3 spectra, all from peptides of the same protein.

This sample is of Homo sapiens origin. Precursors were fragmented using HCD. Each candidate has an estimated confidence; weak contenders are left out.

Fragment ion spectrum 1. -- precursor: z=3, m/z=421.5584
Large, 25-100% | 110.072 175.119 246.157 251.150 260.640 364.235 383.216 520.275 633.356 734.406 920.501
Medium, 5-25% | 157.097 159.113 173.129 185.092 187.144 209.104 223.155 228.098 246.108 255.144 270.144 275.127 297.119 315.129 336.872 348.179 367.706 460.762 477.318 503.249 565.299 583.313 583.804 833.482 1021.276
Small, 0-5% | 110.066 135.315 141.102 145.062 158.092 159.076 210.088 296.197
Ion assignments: y1 +R (175.119) | y2 +A (246.157) | y3 +H (383.216) | y4 +H (520.275) | y4²⁺ (260.640) | y5 +L (633.356) | y6 +T (734.406) | y6²⁺ (367.706) | y7 +V (833.482) | y8 +S (920.501) | y8²⁺ (460.762) | y11²⁺ +SGT (583.313) | b2 +PS (185.092) | y1-NH3 (158.092) | y4-NH3 (503.249) | a2 (157.097) | internal-SG (145.062) | internal-GT (159.076) | internal-HA (209.104) | internal-LH-CO (223.155) | internal-SGT-H2O (228.098) | internal-SGT (246.108) | internal-LH (251.150) | internal-HH (275.127) | H immonium (110.072)
Peptide: PSGTSVTLHHAR [confident]

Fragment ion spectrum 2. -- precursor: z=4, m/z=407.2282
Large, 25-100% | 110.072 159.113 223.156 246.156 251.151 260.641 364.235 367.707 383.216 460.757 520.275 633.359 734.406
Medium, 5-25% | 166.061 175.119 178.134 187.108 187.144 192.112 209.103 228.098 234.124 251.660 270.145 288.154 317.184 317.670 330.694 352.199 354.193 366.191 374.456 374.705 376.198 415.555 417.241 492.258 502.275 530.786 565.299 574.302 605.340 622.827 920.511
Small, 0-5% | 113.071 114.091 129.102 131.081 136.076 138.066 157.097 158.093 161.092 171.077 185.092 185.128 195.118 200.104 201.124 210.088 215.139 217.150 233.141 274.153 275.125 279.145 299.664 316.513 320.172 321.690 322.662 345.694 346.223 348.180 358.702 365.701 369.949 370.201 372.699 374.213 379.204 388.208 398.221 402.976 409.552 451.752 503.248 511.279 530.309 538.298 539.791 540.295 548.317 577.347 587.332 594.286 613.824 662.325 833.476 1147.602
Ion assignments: y1 +R (175.119) | y2 +A (246.156) | y3 +H (383.216) | y3²⁺ (192.112) | y4 +H (520.275) | y4²⁺ (260.641) | y5 +L (633.359) | y5²⁺ (317.184) | y6 +T (734.406) | y6²⁺ (367.707) | y7 +V (833.476) | y7²⁺ (417.241) | y8 +S (920.511) | y8²⁺ (460.757) | y9²⁺ +T (511.279) | y10²⁺ +G (539.791) | b2 +LH (251.151) | b3 +L (364.235) | b5 +PS (548.317) | b6 +G (605.340) | y1-NH3 (158.093) | y3-NH3 (366.191) | y4-NH3 (503.248) | y6-H2O²⁺ (358.702) | y8-H2O²⁺ (451.752) | y9-H2O²⁺ (502.275) | y10-H2O²⁺ (530.786) | y11-H2O (1147.602) | y11-H2O²⁺ (574.302) | y12-H2O²⁺ (622.827) | b2-H2O (233.141) | b3-H2O (346.223) | b5-H2O (530.309) | b6-H2O (587.332) | b8-H2O²⁺ (388.208) | a2 (223.156) | a6 (577.347) | internal-PS-CO (157.097) | internal-SV-CO (159.113) | internal-PS (185.092) | internal-SV (187.108) | internal-TL-CO (187.144) | internal-VT (201.124) | internal-HA (209.103) | internal-TL (215.139) | internal-TSV-H2O (270.145) | internal-HH (275.125) | internal-TSV (288.154) | internal-TLH (352.199) | H immonium (110.072)
Peptide: LHLPSGTSVTLHHAR [confident]

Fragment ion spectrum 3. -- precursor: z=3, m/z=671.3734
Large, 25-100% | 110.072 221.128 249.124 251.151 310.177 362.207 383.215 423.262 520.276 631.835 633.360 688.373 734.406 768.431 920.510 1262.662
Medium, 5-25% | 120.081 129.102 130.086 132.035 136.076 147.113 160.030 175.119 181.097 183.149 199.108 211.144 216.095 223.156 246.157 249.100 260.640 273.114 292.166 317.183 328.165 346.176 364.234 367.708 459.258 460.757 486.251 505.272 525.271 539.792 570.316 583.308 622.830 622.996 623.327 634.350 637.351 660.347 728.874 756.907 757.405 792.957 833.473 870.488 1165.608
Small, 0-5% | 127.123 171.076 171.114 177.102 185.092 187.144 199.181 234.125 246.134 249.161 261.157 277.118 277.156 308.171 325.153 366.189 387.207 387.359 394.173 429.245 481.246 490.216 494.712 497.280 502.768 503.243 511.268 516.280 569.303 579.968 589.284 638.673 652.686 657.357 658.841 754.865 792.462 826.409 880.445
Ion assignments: y1 +R (175.119) | y2 +A (246.157) | y3 +H (383.215) | y4 +H (520.276) | y4²⁺ (260.640) | y5 +L (633.360) | y5²⁺ (317.183) | y6 +T (734.406) | y6²⁺ (367.708) | y7 +V (833.473) | y8 +S (920.510) | y8²⁺ (460.757) | y10²⁺ +GT (539.792) | y11 +S (1165.608) | y11²⁺ (583.308) | y12 +P (1262.662) | y12²⁺ (631.835) | y13²⁺ +L (688.373) | y14²⁺ +H (756.907) | b3 +C[+57.0215]LL (387.207) | b5 +LH (637.351) | y3-NH3 (366.189) | y4-NH3 (503.243) | y9-NH3²⁺ (502.768) | y12-H2O²⁺ (622.830) | y12-NH3²⁺ (623.327) | b5-H2O²⁺ (310.177) | internal-LP-CO (183.149) | internal-PS (185.092) | internal-LP (211.144) | internal-LH-CO (223.156) | internal-LH (251.151) | internal-LLH (364.234) | H immonium (110.072)
Peptide: C[+57.0215]LLLHLPSGTSVTLHHAR [probable]

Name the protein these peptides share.
Surfactant-associated protein 2 (SFTA2, Q6UW10).

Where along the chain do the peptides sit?
CLLLHLPSGTSVTLHHAR (52-69), LHLPSGTSVTLHHAR (55-69), PSGTSVTLHHAR (58-69).

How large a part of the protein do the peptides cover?
18 of 78 residues covered (23%).